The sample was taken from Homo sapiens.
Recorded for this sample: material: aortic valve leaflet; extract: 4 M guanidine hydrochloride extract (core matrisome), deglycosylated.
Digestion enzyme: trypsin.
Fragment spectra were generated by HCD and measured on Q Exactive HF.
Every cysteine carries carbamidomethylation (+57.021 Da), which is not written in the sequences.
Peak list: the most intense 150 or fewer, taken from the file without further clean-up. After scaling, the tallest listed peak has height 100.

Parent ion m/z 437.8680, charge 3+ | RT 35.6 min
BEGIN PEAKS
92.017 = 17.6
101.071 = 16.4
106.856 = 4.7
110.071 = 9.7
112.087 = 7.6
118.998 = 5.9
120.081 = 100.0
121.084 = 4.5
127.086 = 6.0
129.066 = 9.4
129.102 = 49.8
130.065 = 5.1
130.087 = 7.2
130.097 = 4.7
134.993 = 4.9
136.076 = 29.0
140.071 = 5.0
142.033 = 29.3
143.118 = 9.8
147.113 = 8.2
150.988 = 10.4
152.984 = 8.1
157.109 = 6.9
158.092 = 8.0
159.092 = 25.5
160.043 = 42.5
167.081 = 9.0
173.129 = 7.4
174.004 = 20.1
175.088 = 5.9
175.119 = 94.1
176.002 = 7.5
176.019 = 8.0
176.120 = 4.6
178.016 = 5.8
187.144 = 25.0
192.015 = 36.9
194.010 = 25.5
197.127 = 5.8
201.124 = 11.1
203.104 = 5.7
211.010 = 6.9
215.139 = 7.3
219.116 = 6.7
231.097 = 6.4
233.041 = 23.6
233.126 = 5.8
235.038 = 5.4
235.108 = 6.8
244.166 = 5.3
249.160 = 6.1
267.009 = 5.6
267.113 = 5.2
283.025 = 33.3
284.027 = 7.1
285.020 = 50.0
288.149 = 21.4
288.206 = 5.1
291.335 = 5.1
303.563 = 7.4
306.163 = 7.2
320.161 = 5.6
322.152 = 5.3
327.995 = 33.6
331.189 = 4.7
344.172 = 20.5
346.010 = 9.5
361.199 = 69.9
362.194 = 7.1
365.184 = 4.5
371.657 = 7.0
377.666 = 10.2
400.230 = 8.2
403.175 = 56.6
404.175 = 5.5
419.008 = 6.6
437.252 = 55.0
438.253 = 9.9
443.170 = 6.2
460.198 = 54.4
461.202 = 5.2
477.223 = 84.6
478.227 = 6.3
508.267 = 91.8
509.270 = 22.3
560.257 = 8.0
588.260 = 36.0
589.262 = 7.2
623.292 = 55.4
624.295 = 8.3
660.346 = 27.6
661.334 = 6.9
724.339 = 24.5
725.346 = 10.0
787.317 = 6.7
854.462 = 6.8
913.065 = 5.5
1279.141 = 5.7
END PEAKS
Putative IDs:
#1 RMDGQTDFWR	99%
Chemical formula: C56H82N18O17S; Calculated monoisotopic mass: 1310.5826 Da; Intensity explained: 44%; Bond coverage: 8 of 9; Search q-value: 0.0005; Source protein: Tenascin-X (TNXB, P22105); Species: Homo sapiens; Measured neutral mass: 1310.582 Da
Peaks accounted for:
m/z 120.081: Imm-F
m/z 175.119: y1
m/z 508.267: y3
m/z 361.199: y2
m/z 403.175: b3
m/z 623.292: y4
m/z 460.198: b4
m/z 588.260: b5
m/z 159.092: Imm-W
m/z 724.339: y5
m/z 509.270: y3 isotope
m/z 288.149: b2
m/z 344.172: y2-NH3
m/z 101.071: Imm-Q
m/z 725.346: y5 isotope
m/z 624.295: y4 isotope
m/z 158.092: y1-NH3
m/z 112.087: Imm-R-NH3
m/z 589.262: b5 isotope
m/z 157.109: y1-H2O
m/z 443.170: b4-NH3
m/z 404.175: b3 isotope
m/z 461.202: b4 isotope
m/z 176.120: y1 isotope
m/z 121.084: Imm-F isotope